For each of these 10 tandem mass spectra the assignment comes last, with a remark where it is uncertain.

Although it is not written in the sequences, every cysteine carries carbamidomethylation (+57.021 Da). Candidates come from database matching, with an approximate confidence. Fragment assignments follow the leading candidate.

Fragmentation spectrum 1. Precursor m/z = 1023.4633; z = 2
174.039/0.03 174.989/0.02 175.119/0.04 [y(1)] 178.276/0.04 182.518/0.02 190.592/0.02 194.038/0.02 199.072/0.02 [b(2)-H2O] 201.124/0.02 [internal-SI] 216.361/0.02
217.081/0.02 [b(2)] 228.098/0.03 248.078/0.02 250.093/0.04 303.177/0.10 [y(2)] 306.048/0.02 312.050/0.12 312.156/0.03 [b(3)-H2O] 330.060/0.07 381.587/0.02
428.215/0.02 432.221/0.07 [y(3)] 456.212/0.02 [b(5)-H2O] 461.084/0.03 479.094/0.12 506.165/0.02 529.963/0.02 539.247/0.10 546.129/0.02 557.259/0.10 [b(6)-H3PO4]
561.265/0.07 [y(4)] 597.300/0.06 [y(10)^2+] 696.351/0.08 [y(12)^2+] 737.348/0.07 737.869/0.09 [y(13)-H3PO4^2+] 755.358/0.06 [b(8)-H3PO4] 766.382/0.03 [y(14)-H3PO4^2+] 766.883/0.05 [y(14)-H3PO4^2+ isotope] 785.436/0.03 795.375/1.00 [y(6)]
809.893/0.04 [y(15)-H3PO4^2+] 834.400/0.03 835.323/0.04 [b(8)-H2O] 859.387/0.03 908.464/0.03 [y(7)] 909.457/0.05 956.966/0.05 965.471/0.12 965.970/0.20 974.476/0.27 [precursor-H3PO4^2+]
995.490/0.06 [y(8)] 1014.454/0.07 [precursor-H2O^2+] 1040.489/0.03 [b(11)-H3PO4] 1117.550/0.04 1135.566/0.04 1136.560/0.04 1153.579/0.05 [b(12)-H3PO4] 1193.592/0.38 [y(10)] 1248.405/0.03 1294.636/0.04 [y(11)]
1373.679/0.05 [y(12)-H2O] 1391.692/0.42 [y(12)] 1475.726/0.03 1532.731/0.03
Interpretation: ESISGT[Phospho]PTPTSIPHEEQR (95%)
Precursor neutral mass: 2044.912 Da; Residues whose order the peaks leave open: E1-S2, I3-T6, P9-T10, P13-H14

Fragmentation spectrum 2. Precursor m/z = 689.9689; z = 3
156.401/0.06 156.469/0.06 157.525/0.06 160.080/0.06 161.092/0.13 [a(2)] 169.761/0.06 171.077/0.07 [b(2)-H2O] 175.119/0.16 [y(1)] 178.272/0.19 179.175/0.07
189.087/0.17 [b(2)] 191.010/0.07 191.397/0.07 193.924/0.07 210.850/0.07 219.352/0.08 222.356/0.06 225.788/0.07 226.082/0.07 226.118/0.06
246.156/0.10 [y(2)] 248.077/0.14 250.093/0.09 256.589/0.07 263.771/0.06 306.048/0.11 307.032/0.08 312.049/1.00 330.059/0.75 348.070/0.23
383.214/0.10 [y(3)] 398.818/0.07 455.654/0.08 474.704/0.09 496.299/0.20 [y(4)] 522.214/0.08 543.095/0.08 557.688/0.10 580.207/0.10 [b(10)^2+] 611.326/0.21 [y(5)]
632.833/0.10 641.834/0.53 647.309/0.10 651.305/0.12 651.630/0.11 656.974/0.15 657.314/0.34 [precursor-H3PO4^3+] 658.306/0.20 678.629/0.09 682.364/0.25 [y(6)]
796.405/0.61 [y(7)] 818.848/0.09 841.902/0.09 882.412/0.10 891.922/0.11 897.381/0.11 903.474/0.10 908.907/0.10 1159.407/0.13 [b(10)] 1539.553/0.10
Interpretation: TSSTS[Phospho]SHYNNINADLHAR (30%); alternatively TSSTSS[Phospho]HYNNINADLHAR (25%); alternatively TSS[Phospho]TSSHYNNINADLHAR (20%); alternatively TSST[Phospho]SSHYNNINADLHAR (10%)
Precursor neutral mass: 2066.885 Da

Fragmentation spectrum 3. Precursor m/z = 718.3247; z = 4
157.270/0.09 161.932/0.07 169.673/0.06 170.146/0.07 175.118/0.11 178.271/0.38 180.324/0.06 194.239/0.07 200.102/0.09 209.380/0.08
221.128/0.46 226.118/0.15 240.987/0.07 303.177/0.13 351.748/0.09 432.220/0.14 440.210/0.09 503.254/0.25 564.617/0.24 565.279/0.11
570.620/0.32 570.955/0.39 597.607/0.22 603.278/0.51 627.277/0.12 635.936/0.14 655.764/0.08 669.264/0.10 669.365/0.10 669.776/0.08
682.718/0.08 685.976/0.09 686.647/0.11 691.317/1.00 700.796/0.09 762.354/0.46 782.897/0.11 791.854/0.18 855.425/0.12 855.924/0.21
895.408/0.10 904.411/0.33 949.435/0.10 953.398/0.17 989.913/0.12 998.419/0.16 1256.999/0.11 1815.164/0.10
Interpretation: none found
Precursor neutral mass: 2869.270 Da

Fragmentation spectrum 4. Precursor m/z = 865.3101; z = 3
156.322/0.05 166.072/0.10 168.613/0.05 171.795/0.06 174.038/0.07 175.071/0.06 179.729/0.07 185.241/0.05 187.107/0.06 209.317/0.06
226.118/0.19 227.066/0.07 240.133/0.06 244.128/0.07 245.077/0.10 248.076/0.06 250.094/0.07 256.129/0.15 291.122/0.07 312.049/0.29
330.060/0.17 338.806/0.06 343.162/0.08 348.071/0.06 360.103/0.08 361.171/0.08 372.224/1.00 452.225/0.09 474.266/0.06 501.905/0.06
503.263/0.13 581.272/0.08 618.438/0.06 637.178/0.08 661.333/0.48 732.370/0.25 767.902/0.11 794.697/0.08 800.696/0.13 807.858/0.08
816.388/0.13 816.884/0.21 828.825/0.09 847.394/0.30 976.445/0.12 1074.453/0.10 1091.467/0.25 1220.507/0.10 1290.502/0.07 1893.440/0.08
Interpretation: not identified
Precursor neutral mass: 2592.908 Da

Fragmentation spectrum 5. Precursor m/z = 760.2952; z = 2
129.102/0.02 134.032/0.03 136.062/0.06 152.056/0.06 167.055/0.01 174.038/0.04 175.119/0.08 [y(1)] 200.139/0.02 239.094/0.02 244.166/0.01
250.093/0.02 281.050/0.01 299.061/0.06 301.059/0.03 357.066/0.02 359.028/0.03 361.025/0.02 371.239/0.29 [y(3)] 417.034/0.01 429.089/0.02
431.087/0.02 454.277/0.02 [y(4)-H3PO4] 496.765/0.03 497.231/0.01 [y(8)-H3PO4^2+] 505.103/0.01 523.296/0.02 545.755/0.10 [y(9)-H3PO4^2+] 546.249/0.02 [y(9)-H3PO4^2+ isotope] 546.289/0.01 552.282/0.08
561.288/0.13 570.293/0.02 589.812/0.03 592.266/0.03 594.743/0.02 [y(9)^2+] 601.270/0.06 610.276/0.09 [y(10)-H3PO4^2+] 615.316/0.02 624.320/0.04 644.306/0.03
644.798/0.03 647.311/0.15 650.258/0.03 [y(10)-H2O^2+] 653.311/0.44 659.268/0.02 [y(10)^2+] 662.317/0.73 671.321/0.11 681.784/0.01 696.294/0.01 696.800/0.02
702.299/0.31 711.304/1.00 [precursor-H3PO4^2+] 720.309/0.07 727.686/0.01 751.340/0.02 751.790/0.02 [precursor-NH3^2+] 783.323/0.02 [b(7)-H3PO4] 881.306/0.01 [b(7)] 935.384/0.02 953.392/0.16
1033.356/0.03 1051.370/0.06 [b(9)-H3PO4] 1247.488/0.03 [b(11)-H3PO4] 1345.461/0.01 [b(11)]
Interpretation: SDEPS[Phospho]REST[Phospho]PVR (80%); alternatively SDEPS[Phospho]RES[Phospho]TPVR (10%)
Precursor neutral mass: 1518.576 Da

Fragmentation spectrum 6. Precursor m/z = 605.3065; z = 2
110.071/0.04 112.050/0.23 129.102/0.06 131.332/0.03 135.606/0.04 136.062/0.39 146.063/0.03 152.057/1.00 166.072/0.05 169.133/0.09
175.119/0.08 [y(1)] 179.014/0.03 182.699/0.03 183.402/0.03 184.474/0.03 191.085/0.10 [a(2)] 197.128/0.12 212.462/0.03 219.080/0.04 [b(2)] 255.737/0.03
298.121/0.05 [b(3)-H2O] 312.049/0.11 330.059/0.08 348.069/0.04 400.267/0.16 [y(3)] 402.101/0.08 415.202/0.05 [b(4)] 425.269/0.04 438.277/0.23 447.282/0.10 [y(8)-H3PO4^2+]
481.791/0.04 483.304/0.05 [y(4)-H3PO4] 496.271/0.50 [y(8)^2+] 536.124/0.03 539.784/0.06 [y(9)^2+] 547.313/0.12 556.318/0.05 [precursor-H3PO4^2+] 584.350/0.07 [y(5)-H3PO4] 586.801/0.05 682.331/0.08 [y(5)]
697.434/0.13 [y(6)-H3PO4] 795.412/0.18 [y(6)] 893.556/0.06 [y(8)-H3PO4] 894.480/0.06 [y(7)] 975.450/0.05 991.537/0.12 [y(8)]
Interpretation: MSPVLTT[Phospho]PKR (95%)
Precursor neutral mass: 1208.598 Da; Residues whose order the peaks leave open: T6-T7, P8-K9

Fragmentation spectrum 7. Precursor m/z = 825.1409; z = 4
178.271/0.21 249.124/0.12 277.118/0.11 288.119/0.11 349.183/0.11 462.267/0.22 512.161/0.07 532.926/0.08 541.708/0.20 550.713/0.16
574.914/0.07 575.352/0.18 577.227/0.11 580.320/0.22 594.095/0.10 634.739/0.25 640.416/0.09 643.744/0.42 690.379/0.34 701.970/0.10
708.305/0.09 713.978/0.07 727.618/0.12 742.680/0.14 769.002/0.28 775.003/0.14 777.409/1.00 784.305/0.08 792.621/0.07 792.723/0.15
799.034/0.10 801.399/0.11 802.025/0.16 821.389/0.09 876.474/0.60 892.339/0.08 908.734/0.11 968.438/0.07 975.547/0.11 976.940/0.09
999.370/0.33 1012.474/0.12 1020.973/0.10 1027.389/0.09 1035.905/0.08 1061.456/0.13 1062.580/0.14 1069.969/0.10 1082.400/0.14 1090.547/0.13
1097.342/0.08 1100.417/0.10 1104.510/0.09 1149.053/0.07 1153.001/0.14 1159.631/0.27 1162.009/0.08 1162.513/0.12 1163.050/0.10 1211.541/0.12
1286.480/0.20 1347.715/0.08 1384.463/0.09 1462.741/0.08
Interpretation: unknown
Precursor neutral mass: 3296.534 Da

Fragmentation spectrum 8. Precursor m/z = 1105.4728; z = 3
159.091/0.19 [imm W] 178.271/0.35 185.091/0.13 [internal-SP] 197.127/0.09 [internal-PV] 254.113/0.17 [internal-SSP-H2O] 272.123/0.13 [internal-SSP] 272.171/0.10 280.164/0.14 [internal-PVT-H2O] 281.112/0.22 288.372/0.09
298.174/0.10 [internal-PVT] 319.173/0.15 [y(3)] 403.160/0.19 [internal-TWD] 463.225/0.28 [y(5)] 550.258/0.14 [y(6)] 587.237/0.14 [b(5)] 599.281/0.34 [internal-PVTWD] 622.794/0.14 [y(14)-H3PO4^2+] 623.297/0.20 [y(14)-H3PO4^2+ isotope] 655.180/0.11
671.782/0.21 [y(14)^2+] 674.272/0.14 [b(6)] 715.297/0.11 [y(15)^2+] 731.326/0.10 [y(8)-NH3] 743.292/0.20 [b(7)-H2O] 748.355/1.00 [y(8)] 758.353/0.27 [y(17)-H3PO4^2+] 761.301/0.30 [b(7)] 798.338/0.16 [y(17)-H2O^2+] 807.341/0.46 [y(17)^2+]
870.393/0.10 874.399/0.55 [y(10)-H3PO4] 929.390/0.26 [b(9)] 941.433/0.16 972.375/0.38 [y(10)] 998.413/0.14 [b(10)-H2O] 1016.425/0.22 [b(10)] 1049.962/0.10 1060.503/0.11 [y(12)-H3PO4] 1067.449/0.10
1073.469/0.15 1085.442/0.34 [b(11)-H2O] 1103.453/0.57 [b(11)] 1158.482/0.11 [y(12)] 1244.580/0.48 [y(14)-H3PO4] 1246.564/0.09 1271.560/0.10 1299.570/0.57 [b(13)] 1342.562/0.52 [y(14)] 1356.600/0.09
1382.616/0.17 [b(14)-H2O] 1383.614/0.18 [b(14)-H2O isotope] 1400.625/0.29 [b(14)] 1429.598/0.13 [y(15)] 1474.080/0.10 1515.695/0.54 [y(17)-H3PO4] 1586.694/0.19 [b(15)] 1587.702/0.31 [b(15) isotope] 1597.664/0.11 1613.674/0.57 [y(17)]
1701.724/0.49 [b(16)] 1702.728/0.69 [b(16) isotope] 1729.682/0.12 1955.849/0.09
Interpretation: HNFGMSSPASSPVTWDPSSPSSVGS[Phospho]PTSGSGSR (99%)
Precursor neutral mass: 3313.397 Da; Residues whose order the peaks leave open: H1-M5, P8-A9, P12-V13, P17-S18, P20-S21, S22-V23, G24-S25, P26-T27, G29-S30, G31-R33

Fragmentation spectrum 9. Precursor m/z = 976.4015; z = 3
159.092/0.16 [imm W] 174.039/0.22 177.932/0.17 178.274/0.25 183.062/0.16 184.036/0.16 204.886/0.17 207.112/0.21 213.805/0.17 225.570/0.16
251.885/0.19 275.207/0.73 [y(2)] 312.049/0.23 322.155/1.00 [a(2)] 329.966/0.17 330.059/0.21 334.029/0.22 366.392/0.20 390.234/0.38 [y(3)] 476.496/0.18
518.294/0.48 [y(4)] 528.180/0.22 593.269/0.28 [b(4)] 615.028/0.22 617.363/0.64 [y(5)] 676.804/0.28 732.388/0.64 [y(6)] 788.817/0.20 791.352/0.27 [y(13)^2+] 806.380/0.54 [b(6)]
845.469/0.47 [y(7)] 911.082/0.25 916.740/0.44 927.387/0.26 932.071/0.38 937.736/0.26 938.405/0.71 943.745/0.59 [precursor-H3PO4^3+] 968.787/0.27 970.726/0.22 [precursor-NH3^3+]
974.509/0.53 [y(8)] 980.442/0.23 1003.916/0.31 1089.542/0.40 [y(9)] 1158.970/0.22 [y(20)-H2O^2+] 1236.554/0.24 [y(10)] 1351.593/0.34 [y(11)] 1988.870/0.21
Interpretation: WYKDNVGNS[Phospho]SDTEDM[Oxidation]DEIDVQDKK (50%); alternatively WYKDNVGNSS[Phospho]DTEDM[Oxidation]DEIDVQDKK (45%)
Precursor neutral mass: 2926.183 Da

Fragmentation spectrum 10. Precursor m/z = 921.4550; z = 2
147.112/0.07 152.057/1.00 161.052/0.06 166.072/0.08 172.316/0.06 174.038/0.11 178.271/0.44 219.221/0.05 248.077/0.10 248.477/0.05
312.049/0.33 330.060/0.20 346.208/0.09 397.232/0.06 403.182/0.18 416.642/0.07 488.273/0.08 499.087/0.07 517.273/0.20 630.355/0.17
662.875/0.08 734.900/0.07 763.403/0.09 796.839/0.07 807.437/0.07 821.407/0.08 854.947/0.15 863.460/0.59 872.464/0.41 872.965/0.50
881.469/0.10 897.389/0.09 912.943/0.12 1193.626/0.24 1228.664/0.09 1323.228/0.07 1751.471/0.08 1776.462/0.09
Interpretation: not identified
Precursor neutral mass: 1840.895 Da

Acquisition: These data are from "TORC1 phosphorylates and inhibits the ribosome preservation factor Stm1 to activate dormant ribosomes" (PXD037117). The study covers Saccharomyces cerevisiae and Homo sapiens. The study asks how TORC1 controls dormant ribosomes held by the preservation factor Stm1 under rapamycin or nitrogen starvation, and whether TORC1 phosphorylates Stm1 on re-feeding; the mammalian ortholog SERBP1 is also studied. Instrument for these spectra: Orbitrap Fusion Lumos.